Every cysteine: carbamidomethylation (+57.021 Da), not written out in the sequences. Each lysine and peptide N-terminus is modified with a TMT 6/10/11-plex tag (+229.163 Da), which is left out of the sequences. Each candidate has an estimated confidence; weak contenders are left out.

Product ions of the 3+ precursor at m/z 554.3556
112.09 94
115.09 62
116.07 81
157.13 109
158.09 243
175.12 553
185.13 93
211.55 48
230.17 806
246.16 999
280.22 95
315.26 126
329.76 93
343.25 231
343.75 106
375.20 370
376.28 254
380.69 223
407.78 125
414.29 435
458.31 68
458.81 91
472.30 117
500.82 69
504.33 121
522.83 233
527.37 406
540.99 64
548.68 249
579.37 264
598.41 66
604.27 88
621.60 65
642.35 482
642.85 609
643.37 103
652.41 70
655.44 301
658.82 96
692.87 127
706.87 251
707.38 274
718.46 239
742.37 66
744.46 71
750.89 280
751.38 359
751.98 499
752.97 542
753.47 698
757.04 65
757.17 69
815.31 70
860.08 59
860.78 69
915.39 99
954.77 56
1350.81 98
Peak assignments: y_1 at 376.28 | y_2 at 504.33 | y_4 at 718.46 | b_2^2+ at 343.75 | b_3^2+ at 407.78 | b_4^2+ at 472.30 | b_5^2+ at 522.83 | b_6^2+ at 579.37 | precursor-17^3+ at 548.68 | intact tag at 230.17
Putative IDs:
- KVQETLQK 90%
Molecular formula: C66[13C]12H136N15[15N]3O20
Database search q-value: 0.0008
Order not shown by the fragments: K1-V2
Apparently also in the isolation window: LALAGAGDRNDEAR (3+, m/z 553.30): y_1 at 175.12 | y_2 at 246.16 | y_3 at 375.20 | b_2 at 414.29 | b_3 at 527.37 | b_4 at 598.41 | y_5 at 604.27 | b_5 at 655.44

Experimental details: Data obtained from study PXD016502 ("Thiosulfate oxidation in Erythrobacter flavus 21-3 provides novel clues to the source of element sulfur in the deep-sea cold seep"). Taxon: Qipengyuania flava. Sample details: strain: 21-3; genome: CP032228; material: cells; genotype: wild type; medium: 2216E marine broth in artificial seawater. The proteins underwent trypsin digestion. Measured on Q Exactive Plus (HCD).